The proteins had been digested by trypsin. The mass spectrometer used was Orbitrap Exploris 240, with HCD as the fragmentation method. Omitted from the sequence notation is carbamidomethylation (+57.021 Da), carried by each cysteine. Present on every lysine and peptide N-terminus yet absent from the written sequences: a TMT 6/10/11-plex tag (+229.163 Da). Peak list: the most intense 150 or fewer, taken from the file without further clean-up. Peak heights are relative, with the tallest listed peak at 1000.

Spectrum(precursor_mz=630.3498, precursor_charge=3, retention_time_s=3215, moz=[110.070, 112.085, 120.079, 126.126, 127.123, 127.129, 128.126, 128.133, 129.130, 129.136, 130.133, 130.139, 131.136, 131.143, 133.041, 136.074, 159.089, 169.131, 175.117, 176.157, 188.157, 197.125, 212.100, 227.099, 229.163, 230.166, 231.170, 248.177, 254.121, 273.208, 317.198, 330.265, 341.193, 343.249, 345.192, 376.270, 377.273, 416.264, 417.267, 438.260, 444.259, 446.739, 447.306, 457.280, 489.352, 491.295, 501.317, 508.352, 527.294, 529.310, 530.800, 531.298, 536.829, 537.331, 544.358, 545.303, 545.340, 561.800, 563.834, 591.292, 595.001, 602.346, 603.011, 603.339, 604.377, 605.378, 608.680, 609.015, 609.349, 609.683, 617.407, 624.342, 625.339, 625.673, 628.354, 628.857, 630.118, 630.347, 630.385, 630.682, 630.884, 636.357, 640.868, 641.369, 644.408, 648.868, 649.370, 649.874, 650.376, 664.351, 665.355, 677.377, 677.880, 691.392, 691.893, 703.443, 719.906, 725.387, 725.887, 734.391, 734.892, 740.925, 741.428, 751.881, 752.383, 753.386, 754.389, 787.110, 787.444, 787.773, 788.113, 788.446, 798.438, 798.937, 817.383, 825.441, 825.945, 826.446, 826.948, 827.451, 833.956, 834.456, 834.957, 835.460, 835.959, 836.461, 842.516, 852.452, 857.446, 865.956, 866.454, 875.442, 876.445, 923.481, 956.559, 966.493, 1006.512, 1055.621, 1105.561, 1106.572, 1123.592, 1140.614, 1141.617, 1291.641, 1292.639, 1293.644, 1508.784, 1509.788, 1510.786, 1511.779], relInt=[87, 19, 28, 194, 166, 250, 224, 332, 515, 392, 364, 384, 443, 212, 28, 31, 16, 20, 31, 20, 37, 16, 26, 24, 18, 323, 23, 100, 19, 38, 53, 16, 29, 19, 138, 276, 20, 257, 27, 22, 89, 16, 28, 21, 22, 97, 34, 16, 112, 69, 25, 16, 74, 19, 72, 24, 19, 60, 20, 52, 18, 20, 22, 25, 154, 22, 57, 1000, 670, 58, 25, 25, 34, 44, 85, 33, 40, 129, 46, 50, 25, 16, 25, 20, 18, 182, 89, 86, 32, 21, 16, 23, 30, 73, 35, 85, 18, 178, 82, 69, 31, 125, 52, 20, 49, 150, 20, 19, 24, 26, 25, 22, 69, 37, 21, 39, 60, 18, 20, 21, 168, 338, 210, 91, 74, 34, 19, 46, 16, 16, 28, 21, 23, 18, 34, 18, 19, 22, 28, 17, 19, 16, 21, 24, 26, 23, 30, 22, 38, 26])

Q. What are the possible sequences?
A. DVM(ox)PEVNRVLDK (very high, 99%)

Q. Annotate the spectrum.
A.
376.27: y1
491.30: y2
604.38: y3
703.44: y4
536.83: y7++
345.19: b1
444.26: b2
591.29: b3
817.38: b5
842.52: y5-NH3
956.56: y6-NH3
1055.62: y7-NH3
640.87: y9-H2O++
527.29: b3-CH4SO
753.39: b5-CH4SO
852.45: b6-CH4SO
966.49: b7-CH4SO
317.20: a1
416.26: a2
609.02: p-CH4SO+++
624.34: p-H2O+++
630.35: p+++
112.09: imm(R-NH3)
230.17: tag ion
126.13: reporter ion
127.12: reporter ion
127.13: reporter ion
128.13: reporter ion
128.13: reporter ion
129.13: reporter ion
129.14: reporter ion
130.13: reporter ion
130.14: reporter ion
131.14: reporter ion
131.14: reporter ion
231.17: tag ion 13C
377.27: y1 13C
417.27: a2 13C
537.33: y7++ 13C
605.38: y3 13C
609.35: p-CH4SO+++ 13C
609.68: p-CH4SO+++ 13C2
630.68: p+++ 13C
641.37: y9-H2O++ 13C
754.39: b5-CH4SO 13C